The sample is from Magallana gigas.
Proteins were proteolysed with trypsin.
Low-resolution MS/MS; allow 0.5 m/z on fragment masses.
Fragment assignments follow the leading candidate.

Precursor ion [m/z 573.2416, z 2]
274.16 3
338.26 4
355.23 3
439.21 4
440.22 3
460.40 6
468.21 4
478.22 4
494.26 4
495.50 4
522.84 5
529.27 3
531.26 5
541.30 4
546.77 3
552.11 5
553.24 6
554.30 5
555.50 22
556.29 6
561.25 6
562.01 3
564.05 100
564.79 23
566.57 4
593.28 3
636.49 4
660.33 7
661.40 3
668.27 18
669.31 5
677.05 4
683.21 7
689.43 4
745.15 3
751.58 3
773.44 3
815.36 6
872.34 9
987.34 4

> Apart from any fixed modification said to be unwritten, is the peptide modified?
No, there is none to report.

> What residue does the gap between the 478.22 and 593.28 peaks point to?
The interval measures 115.06 and matches aspartate (D), residue mass 115.03.

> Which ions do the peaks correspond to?
ion	m/z
b3	274.16
y2	338.26
y3	439.21
b5	478.22
y8++	494.26
y9++	522.84
y4	553.24
precursor-H2O++	564.05
b6	593.28
y5	668.27
y5 isotope	669.31
y6	815.36
y7	872.34
y8	987.34

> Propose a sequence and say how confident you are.
TGDGFDNTYR
Match confidence: 90%

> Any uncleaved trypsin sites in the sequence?
Zero.

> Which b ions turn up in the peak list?
b3, b5 and b6.

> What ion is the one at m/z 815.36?
The peak at m/z 815.36 is the ion y6, which here means the last 6 residues (FDNTYR), charge 1+.